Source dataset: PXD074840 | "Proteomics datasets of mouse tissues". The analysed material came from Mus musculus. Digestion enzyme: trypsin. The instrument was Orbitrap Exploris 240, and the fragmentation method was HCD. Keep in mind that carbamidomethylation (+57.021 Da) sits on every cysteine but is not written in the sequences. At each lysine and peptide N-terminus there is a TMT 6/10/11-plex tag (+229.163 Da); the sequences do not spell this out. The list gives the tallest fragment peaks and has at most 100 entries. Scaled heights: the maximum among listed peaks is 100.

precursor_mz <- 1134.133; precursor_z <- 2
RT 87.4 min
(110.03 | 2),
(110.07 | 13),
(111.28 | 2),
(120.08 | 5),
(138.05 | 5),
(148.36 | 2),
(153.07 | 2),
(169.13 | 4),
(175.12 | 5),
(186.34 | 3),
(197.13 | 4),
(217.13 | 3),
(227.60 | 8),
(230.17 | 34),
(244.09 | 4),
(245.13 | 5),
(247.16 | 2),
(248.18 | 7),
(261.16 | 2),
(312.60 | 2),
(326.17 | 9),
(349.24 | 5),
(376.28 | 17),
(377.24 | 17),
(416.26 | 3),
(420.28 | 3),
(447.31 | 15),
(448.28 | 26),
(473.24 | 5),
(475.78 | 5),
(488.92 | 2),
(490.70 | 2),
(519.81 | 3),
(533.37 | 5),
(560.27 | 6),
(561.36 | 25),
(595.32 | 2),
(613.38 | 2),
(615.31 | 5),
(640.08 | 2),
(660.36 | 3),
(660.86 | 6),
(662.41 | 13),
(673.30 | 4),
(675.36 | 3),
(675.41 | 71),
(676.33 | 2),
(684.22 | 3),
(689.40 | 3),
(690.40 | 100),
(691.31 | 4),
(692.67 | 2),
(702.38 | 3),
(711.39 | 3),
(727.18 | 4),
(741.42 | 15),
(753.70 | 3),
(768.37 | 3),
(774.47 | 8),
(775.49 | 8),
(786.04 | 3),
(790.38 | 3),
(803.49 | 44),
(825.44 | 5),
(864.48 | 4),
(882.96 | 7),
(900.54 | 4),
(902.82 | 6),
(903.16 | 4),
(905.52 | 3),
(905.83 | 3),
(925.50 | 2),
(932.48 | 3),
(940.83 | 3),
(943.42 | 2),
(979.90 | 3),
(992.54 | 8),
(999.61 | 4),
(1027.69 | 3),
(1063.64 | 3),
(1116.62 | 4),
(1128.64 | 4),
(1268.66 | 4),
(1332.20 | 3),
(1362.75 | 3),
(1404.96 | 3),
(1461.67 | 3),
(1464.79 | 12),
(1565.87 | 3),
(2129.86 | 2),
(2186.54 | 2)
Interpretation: FALEIPVEFSMVPMAK, probability 99%
PTMs: only the fixed ones
Molecular formula: C101[13C]8H173N19[15N]2O26S2
Monoisotopic mass: 2266.2511 Da
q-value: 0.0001
From protein: Murinoglobulin-1 (Mug1, P28665)
Observed mass: 2266.251 Da
Marked peaks: {"b4": 690.40, "y4": 675.41, "b5": 803.49, "whole tag": 230.17, "b2": 448.28, "b3": 561.36, "b1": 377.24, "y1": 376.28, "y2": 447.31, "a4": 662.41, "y11": 1464.79, "internal PVE": 326.17, "y5": 774.47, "a5": 775.49, "y7": 992.54, "internal PVEFS": 560.27, "imm F": 120.08, "internal PVEF": 473.24, "a3": 533.37, "a1": 349.24, "b7": 999.61, "internal PV-CO": 169.13, "b8": 1128.64, "b6": 900.54, "y9": 1268.66, "internal PV": 197.13, "internal PVEFSM": 691.31, "b10": 1362.75, "a2": 420.28, "y6": 905.52, "y10-H2O++": 675.36}